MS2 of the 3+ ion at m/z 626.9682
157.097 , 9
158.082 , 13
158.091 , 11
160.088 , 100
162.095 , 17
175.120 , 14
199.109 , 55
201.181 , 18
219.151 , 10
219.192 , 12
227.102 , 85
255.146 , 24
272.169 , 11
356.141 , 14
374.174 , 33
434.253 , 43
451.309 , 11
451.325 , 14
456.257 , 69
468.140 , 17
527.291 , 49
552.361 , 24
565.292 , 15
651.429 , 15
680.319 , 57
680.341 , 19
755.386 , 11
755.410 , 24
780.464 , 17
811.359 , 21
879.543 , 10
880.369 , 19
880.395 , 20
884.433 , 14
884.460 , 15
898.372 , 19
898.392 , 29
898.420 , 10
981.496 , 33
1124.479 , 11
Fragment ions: y1 +R = 175.120, y2 +P = 272.169, y4 +PS = 456.257, y5 +A = 527.291, y7 +EV = 755.410, y9 +PE = 981.496, b1 +[iTRAQ8plex]-E = 434.253, b2 +M = 565.292, b3 +D = 680.319, b4 +M = 811.359, b5 +S = 898.392, b7 +PE = 1124.479, y1-17 = 158.091, y2-17 = 255.146, int PE-28 = 199.109, int PE = 227.102, int PEE = 356.141
Potential peptides:
1. [iTRAQ8plex]-EMDMSPEEVAPSPR [very strong]
Mods: an iTRAQ 8-plex tag on the N-terminus
Formula: C71[13C]7H127N20[15N]O28S2
Matched intensity: 56%
Protein match: E3 ubiquitin-protein ligase TRIM32 (Trim32, Q8CH72)
Organism: Mus musculus
Residues whose order the peaks leave open: P6-E7, E8-V9, P11-S12

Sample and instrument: The sample was prepared from Mus musculus. Recorded for this sample: material: cultured fibroblast cells; time: 24 h treatment; medium: DMEM with 10% fetal bovine serum; mixed in run: normal NIH-3T3 and Ras-transformed NIH-3T3 cells treated with vehicle (DMSO), geldanamycin, PU-H71 or pochoxime A. Digestion: trypsin. The data come from TripleTOF 5600.